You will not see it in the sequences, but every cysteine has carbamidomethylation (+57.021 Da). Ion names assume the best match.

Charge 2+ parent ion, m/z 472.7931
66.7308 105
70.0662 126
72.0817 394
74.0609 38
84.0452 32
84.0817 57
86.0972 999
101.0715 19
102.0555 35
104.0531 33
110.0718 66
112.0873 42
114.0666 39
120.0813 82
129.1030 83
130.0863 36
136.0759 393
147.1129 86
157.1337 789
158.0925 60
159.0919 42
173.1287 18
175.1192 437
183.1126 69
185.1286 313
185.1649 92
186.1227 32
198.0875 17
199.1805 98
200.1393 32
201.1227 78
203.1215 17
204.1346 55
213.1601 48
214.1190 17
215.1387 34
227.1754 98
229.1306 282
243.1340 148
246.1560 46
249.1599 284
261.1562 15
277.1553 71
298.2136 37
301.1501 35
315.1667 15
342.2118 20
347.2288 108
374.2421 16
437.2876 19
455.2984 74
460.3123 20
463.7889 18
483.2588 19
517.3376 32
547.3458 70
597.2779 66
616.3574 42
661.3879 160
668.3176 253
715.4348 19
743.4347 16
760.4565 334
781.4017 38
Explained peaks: 147.1129: y(1) +K, 347.2288: y(3) +SL, 460.3123: y(4) +I, 547.3458: y(5) +S, 661.3879: y(6) +N, 760.4565: y(7) +V, 185.1286: b(2) +AI, 129.1030: y(1)-H2O, 130.0863: y(1)-NH3, 743.4347: y(7)-NH3, 157.1337: a(2), 463.7889: prec-H2O^2, 173.1287: internal-SI-CO, 183.1126: internal-SI-H2O, 185.1649: internal-IV-CO, 186.1227: internal-VN-CO, 201.1227: internal-SI, 213.1601: internal-IV, 214.1190: internal-VN, 301.1501: internal-VNS, 315.1667: internal-NSI, 72.0817: V immonium, 84.0817: K-NH3 immonium, 86.0972: L/I immonium
Suggested sequence: AIVNSISLK
Est. probability: 99%
Precursor mass error: +1.5 ppm
From protein: Methionine synthase (Pden_1935, A1B3D4)
Stretches of unproven order: A1-I2, S7-L8

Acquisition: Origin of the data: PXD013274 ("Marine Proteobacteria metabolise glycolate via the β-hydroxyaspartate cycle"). Source organism: Paracoccus denitrificans PD1222. Sample details: strain: PD1222; material: cells; time: mid-exponential phase; extract: SDS lysate, tryptic peptides (SP3). Proteins were subjected to digestion with trypsin. What were the spectra measured on? Q Exactive.